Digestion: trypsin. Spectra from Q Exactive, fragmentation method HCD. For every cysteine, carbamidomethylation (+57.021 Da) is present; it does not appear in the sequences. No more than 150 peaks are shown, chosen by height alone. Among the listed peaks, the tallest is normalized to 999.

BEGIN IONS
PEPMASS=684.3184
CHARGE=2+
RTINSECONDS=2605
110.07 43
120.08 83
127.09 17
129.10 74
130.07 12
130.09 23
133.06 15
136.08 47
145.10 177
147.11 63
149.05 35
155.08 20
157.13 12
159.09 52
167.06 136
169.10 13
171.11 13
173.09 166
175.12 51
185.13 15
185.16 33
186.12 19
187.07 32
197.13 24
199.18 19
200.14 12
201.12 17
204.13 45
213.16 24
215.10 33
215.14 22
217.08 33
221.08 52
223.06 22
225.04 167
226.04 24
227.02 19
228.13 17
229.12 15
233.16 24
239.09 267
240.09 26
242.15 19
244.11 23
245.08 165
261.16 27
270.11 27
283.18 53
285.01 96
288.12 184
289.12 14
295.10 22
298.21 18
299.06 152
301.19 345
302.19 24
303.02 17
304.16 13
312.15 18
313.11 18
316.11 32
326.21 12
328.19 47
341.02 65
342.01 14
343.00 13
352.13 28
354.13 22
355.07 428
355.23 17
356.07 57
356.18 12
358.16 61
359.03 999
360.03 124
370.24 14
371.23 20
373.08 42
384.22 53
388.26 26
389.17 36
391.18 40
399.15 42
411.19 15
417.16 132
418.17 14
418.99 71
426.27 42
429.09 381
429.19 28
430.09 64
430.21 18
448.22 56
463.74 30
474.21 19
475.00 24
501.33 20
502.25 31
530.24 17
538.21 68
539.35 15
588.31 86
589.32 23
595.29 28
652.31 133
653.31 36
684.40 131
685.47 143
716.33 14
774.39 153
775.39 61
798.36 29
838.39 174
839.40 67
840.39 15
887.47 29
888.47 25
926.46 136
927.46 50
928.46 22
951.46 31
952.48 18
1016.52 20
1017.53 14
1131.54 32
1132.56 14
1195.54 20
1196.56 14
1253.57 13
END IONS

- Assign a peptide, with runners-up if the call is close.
  TADEIWGFM[Oxidation]PGK
Posterior probability: 0.99
Competing matches: n/a

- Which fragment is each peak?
  120.08 → imm F
129.10 → y1-H2O
130.09 → y1-NH3
145.10 → a2
147.11 → y1
155.08 → b2-H2O
159.09 → imm W
173.09 → b2
186.12 → y2-H2O
204.13 → y2
270.11 → b3-H2O
283.18 → y3-H2O
288.12 → b3
289.12 → b3 13C
301.19 → y3
302.19 → y3 13C
316.11 → int(ADE)
352.13 → int(GFM[Oxidation])
358.16 → int(DEI)
384.22 → y4-CH4SO
389.17 → a4
391.18 → int(WGF)
399.15 → b4-H2O
417.16 → b4
418.17 → b4 13C
430.21 → y4-H2O
448.22 → y4
502.25 → a5
530.24 → b5
538.21 → int(WGFM[Oxidation])
588.31 → y6-CH4SO
589.32 → y6-CH4SO 13C
595.29 → y5
652.31 → y6
653.31 → y6 13C
716.33 → b6
774.39 → y7-CH4SO
775.39 → y7-CH4SO 13C
838.39 → y7
839.40 → y7 13C
887.47 → y8-CH4SO
1016.52 → y9-CH4SO
1017.53 → y9-CH4SO 13C
1131.54 → y10-CH4SO
1195.54 → y10

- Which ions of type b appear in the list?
  b2, b3, b4, b5 and b6.

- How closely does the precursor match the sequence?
  Against the calculated m/z of 684.3186, the error is -0.4 ppm.